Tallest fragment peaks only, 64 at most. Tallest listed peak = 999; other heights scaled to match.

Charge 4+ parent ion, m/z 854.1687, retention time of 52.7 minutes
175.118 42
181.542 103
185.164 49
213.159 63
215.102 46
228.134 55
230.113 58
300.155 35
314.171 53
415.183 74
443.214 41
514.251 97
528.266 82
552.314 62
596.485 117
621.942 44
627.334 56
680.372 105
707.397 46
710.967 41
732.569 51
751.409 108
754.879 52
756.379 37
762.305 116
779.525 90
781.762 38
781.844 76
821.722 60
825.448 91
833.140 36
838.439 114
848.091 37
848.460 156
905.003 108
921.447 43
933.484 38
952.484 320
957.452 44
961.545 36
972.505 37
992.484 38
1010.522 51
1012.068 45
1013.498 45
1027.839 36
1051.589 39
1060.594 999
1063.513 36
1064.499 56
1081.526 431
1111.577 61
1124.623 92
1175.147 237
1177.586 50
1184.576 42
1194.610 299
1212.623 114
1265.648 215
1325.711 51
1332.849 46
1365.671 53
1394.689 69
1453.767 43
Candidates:
1) GAVTSEALKDPDVC(+57.02)TDPVQLTTYAM(+57.02)GVNIYK (unlikely, 35%)
2) another sequence or form (likely, 65%)
Measured neutral mass: 3412.646 Da
Fragment matches:
175.118 42 none
181.542 103 none
185.164 49 none
213.159 63 none
215.102 46 none
228.134 55 b3
230.113 58 none
300.155 35 none
314.171 53 none
415.183 74 none
443.214 41 none
514.251 97 none
528.266 82 none
552.314 62 none
596.485 117 none
621.942 44 none
627.334 56 none
680.372 105 none
707.397 46 none
710.967 41 none
732.569 51 none
751.409 108 none
754.879 52 none
756.379 37 none
762.305 116 none
779.525 90 none
781.762 38 none
781.844 76 none
821.722 60 none
825.448 91 none
833.140 36 none
838.439 114 none
848.091 37 none
848.460 156 none
905.003 108 none
921.447 43 none
933.484 38 none
952.484 320 y8
957.452 44 none
961.545 36 none
972.505 37 b10
992.484 38 b19++
1010.522 51 none
1012.068 45 none
1013.498 45 none
1027.839 36 none
1051.589 39 none
1060.594 999 none
1063.513 36 none
1064.499 56 none
1081.526 431 none
1111.577 61 none
1124.623 92 none
1175.147 237 none
1177.586 50 none
1184.576 42 b12
1194.610 299 none
1212.623 114 none
1265.648 215 b13-H2O
1325.711 51 none
1332.849 46 none
1365.671 53 none
1394.689 69 none
1453.767 43 none

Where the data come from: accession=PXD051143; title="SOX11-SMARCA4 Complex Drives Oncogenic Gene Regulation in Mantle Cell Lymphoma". Sample organism: Homo sapiens. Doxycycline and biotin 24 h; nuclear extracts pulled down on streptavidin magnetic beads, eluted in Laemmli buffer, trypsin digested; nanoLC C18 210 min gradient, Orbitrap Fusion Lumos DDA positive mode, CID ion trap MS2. Sample details: strain: JVM2; material: nuclear protein extract; genotype: BioID2-SOX11 fusion; treatment: doxycycline 0.1 ug/mL and biotin 50 uM; time: 24 h; extract: streptavidin pull-down of biotinylated proteins. The digestion used trypsin. The peptide ions were fragmented by HCD; the mass spectrometer was Orbitrap Fusion Lumos.